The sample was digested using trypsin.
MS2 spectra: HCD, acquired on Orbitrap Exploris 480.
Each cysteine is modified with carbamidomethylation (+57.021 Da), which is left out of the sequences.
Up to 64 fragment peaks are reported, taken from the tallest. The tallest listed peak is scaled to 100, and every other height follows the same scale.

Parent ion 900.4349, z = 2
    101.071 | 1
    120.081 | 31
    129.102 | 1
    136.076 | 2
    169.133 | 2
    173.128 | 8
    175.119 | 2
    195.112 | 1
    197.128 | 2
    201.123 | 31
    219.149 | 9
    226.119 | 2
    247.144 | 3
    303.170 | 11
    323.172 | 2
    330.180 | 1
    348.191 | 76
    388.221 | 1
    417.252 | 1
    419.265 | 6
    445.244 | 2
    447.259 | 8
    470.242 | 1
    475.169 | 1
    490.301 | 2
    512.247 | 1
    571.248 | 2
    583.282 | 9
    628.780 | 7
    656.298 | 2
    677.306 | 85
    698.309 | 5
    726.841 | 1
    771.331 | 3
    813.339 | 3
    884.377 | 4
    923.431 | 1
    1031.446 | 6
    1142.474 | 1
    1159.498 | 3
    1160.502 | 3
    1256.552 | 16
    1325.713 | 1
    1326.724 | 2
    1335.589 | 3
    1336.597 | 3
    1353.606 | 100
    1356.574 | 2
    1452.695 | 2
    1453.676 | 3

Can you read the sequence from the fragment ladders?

The 2+ precursor ion, m/z 900.4349, has neutral mass 1798.855 Da.

y ions, from the C-terminus, starting at water plus a proton (19.018):
y1 175.119: +156.101 = R
y 512.247: +337.128 = a gap, left open
y 583.282: +71.035 = A
y 698.309: +115.027 = D
y 813.339: +115.030 = D
y 884.377: +71.038 = A
y 1031.446: +147.069 = F
y 1159.498: +128.052 = Q
y 1256.552: +97.054 = P
y 1353.606: +97.054 = P
The last y ion falls 446.26 short of MH+, which corresponds to a gap, left open

Reading from the N-terminal end, the b series starts at a proton (1.007):
b2 201.123: +200.116 = a gap, perhaps L/I + S, or T + V
b3 348.191: +147.068 = F
b4 447.259: +99.068 = V

The steps fix {200.116}FVPPQFADDA{337.128}R, where a mass stands for residues that they leave open.

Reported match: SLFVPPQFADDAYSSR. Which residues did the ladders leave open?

The gap of 200.116 is SL, calculated 200.116.
The gap of 337.128 is YSS, calculated 337.127.
Peptide mass: 1798.853 Da (calculated).

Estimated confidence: very strong
Labelled peaks:
1353.606	y12
677.306	y12++
348.191	b3
120.081	immonium F
201.123	b2
1256.552	y11
219.149	internal FV-CO
583.282	y5
447.259	b4
173.128	a2
628.780	y11++
1031.446	y9
419.265	a4
698.309	y6
884.377	y8
1336.597	y12-H2O iso1
247.144	internal FV
1160.502	y10 iso1
1159.498	y10
1335.589	y12-H2O
813.339	y7
226.119	internal PQ
323.172	internal PPQ
175.119	y1
136.076	immonium Y
197.128	internal VP
169.133	internal VP-CO
571.248	y10-H2O++
101.071	immonium Q
470.242	internal PPQF
1142.474	y10-NH3
726.841	y13++
512.247	y4
195.112	internal PP
330.180	b3-H2O